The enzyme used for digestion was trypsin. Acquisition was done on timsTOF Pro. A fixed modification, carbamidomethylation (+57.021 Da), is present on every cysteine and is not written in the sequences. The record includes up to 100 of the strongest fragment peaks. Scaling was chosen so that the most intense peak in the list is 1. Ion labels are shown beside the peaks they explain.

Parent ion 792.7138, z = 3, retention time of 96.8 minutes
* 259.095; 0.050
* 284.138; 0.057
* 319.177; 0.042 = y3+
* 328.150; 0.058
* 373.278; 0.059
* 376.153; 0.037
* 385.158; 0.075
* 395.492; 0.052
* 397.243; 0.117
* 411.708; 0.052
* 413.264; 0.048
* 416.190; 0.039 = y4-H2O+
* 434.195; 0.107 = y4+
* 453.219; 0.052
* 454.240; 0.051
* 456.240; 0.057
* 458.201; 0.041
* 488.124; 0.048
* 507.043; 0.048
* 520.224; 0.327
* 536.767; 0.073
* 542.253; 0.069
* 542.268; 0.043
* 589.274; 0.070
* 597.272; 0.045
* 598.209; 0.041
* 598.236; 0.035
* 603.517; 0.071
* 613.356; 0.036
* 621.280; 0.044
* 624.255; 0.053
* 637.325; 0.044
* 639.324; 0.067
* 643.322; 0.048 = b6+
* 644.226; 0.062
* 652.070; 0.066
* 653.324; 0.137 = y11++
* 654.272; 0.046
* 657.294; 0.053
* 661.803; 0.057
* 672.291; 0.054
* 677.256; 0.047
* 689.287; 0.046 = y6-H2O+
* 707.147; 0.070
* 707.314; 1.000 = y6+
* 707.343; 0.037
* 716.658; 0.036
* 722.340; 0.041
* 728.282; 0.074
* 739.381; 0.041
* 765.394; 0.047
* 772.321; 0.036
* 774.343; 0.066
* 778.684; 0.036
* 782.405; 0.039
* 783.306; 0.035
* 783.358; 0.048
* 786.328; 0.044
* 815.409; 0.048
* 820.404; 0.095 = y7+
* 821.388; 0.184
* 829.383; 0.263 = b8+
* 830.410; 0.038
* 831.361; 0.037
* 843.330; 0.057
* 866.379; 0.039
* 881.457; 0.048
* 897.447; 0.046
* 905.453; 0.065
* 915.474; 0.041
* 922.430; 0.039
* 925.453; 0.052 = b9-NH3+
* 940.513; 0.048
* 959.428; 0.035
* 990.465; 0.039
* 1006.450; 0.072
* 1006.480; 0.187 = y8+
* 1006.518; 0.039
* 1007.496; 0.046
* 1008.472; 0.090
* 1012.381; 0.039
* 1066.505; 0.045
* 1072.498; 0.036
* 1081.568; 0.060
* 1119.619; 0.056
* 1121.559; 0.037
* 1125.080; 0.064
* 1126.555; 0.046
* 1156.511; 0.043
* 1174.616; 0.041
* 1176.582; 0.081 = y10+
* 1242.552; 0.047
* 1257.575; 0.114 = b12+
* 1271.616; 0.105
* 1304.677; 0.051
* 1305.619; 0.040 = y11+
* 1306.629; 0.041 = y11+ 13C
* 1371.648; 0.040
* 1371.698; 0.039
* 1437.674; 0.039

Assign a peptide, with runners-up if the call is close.
TWIGANDAIEEGLWLWSDGSR
Match confidence: very high
Close rivals: none

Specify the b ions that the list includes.
b6, b8 and b12.

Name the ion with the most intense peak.
m/z 707.314 = y6+; the last 6 residues (WSDGSR), charge 1+.